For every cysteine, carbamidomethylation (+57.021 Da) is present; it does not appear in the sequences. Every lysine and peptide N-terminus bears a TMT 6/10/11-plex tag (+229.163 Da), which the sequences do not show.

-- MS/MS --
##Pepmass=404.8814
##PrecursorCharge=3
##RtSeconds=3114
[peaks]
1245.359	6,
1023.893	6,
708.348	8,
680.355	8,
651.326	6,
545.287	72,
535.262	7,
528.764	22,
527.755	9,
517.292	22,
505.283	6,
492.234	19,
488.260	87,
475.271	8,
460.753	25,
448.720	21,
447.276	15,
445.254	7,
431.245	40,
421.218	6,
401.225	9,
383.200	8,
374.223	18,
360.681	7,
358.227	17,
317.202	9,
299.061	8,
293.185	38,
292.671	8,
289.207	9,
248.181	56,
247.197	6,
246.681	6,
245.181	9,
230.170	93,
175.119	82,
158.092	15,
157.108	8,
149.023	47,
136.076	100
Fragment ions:
| m/z | ion |
|---|---|
| 175.119 | y1 +R |
| 505.283 | y4 +SSR |
| 448.720 | y9^2+ |
| 317.202 | b1 +S |
| 374.223 | b2 +G |
| 431.245 | b3 +G |
| 488.260 | b4 +G |
| 545.287 | b5 +G |
| 708.348 | b6 +Y |
| 157.108 | y1-H2O |
| 158.092 | y1-NH3 |
| 401.225 | y3-NH3 |
| 651.326 | y5-NH3 |
| 289.207 | a1 |
| 517.292 | a5 |
| 680.355 | a6 |
| 136.076 | Imm-Y |
| 230.170 | whole tag |
Candidate: SGGGGYSSRR - 99%
Error: +1.1 ppm
Bond coverage: 7 of 9
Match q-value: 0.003
Protein match: Serine/arginine-rich splicing factor 6 (SRSF6, Q13247)
Location: 86-95
Organism: Homo sapiens
Order not fixed by the main ion series: S7-R9

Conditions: Sample from Homo sapiens. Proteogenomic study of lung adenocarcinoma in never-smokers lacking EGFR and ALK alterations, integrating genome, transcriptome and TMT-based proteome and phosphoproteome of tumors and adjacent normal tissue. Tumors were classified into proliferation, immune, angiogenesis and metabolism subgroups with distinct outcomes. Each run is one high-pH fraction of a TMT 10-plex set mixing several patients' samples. Sample details: material: lung tissue; clinical group: never-smoker lung adenocarcinoma without EGFR or ALK alteration; extract: tryptic peptides, high-pH reversed-phase fraction, global proteome; fraction: 1. Proteolysis was carried out with trypsin. Which instrument and fragmentation? Q Exactive and HCD.